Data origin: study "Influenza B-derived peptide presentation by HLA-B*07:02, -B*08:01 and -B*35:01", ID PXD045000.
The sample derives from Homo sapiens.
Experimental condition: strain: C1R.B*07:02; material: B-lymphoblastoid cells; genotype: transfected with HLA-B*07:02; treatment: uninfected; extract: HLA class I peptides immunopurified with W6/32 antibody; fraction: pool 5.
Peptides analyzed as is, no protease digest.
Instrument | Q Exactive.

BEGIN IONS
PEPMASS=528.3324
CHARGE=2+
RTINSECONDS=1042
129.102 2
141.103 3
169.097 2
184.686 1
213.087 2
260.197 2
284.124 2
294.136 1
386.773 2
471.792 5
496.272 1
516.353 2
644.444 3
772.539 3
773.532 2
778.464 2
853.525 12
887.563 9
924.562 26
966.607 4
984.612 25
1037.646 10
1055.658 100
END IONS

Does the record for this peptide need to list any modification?
No, nothing to report.

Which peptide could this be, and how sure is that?
APDKKKQKL
Probability: 99%

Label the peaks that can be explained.
141.103 → a2
169.097 → b2
260.197 → y2
284.124 → b3
386.773 → y6++
516.353 → y4
644.444 → y5
772.539 → y6
778.464 → b7-H2O
887.563 → y7
924.562 → b8
966.607 → y8-H2O
984.612 → y8
1055.658 → precursor

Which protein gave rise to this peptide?
Structural maintenance of chromosomes protein 4 (SMC4, Q9NTJ3), residues 850 to 858.

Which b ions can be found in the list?
b2, b3 and b8.